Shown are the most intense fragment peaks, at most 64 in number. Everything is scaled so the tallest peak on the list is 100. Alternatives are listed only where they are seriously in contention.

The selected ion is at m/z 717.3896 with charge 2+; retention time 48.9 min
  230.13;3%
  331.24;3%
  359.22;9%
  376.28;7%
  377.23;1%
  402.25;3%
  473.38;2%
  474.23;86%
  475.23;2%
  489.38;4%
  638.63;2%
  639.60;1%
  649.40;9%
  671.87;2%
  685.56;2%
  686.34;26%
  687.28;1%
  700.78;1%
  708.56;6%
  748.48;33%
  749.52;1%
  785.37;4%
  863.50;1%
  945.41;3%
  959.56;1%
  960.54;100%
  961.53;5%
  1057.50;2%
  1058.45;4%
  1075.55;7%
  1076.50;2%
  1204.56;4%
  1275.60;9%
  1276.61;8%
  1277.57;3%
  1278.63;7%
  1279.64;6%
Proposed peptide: (+229.16)-EDPDVC(+57.02)LK(+229.16) - 99%
PTMs: a TMT 6/10/11-plex tag on the N-terminus, carbamidomethylation on C6 and a TMT 6/10/11-plex tag on K8 | Formula: C56[13C]8H106N12[15N]2O20S | Calculated monoisotopic mass: 1432.7638 Da | Share of listed intensity explained: 84% | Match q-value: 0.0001 | Measured neutral mass: 1432.765 Da | Order not shown by the fragments: none
Ion assignments:
  230.13;3% "?"
  331.24;3% "a1+"
  359.22;9% "b1+"
  376.28;7% "y1+"
  377.23;1% "y1+ isotope"
  402.25;3% "?"
  473.38;2% "?"
  474.23;86% "b2+"
  475.23;2% "b2+ isotope"
  489.38;4% "y2+"
  638.63;2% "?"
  639.60;1% "?"
  649.40;9% "y3+"
  671.87;2% "?"
  685.56;2% "?"
  686.34;26% "b4+"
  687.28;1% "b4+ isotope"
  700.78;1% "?"
  708.56;6% "precursor-H2O++"
  748.48;33% "y4+"
  749.52;1% "y4+ isotope"
  785.37;4% "b5+"
  863.50;1% "y5+"
  945.41;3% "b6+"
  959.56;1% "?"
  960.54;100% "y6+"
  961.53;5% "y6+ isotope"
  1057.50;2% "?"
  1058.45;4% "?"
  1075.55;7% "y7+"
  1076.50;2% "y7+ isotope"
  1204.56;4% "?"
  1275.60;9% "?"
  1276.61;8% "?"
  1277.57;3% "?"
  1278.63;7% "?"
  1279.64;6% "?"

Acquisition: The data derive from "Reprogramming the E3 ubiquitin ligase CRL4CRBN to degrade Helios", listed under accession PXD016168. Origin (species): Homo sapiens. Digest: trypsin. The instrument in this experiment was Orbitrap Fusion Lumos; ions were fragmented by CID. MS2 resolution: low (0.5 m/z tolerance).